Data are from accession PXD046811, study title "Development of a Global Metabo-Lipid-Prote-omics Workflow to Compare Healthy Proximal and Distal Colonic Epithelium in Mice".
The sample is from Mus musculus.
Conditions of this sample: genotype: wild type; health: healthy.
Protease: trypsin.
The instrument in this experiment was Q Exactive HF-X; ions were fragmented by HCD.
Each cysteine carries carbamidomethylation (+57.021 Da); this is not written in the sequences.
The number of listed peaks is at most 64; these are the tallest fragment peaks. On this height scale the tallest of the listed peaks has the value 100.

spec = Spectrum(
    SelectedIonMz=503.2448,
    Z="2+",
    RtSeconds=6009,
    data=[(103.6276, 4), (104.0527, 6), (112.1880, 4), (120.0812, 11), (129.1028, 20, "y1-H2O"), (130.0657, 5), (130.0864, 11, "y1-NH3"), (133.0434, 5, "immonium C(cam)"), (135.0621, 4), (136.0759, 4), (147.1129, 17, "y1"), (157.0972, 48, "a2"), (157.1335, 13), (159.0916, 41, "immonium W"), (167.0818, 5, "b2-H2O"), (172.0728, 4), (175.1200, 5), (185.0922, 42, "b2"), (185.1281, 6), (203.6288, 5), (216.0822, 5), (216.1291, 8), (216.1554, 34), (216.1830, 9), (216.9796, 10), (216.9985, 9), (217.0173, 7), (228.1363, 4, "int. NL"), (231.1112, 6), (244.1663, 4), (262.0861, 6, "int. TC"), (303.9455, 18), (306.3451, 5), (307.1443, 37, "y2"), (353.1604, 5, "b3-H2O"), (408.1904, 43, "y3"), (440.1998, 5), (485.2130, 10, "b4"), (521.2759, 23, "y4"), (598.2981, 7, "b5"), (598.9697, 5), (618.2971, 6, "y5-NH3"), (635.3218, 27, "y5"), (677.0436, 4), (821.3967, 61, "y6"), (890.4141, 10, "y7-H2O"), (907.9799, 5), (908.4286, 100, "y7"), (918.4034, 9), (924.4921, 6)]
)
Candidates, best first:
1) PSWNLTCK (99%)
Modifications: only the fixed ones
Molecular formula: C44H68N12O13S
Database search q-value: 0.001
Protein match: Apoptosis-associated speck-like protein containing a CARD (Pycard, Q9EPB4)
Precursor neutral mass: 1004.475 Da
Cleavage: one end was not made by the enzyme
Order taken from the database: none